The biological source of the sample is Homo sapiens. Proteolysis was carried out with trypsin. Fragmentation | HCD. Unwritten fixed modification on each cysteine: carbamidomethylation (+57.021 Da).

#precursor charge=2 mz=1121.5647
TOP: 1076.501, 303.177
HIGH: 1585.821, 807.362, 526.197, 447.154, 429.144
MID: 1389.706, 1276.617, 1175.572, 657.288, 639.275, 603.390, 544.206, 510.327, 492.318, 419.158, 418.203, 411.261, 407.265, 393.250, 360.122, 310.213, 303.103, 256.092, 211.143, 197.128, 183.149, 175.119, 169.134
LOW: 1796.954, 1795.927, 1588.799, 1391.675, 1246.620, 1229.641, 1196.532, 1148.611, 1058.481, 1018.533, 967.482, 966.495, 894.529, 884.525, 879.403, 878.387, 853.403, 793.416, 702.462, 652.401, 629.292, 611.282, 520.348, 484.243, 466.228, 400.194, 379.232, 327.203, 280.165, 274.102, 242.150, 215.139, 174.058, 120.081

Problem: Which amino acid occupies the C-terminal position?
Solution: R = arginine.

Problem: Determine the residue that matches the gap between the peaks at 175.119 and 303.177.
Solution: Observed difference: 128.058. Matching residue: glutamine (Q). Residue mass: 128.059.

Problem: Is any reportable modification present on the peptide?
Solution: Yes, specifically acetylation on the N-terminus.

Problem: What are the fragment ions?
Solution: 175.119 = y1, 303.177 = y2, 418.203 = y3, 807.362 = y6, 1076.501 = y9, 1175.572 = y10, 1276.617 = y11, 1389.706 = y12, 1585.821 = y14, 793.416 = y14^2+, 174.058 = b1, 303.103 = b2, 360.122 = b3, 447.154 = b4, 544.206 = b5, 657.288 = b6, 966.495 = b9, 400.194 = y3-18, 1058.481 = y9-18, 429.144 = b4-18, 526.197 = b5-18, 639.275 = b6-18, 1148.611 = b11-18, 419.158 = a4, 629.292 = a6, 169.134 = internal PV-28, 183.149 = internal PI-28, 197.128 = internal PV, 211.143 = internal PI, 215.139 = internal LT, 256.092 = internal EGS-18, 274.102 = internal EGS, 310.213 = internal IPV, 407.265 = internal PIPV, 411.261 = internal PVLT, 510.327 = internal PVLTV, 520.348 = internal PIPVL

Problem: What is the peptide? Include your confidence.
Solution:
1) (ac)-MEGSPIPVLTVPTAPYEDQR (0.90)

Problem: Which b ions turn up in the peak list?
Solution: b1, b2, b3, b4, b5, b6 and b9.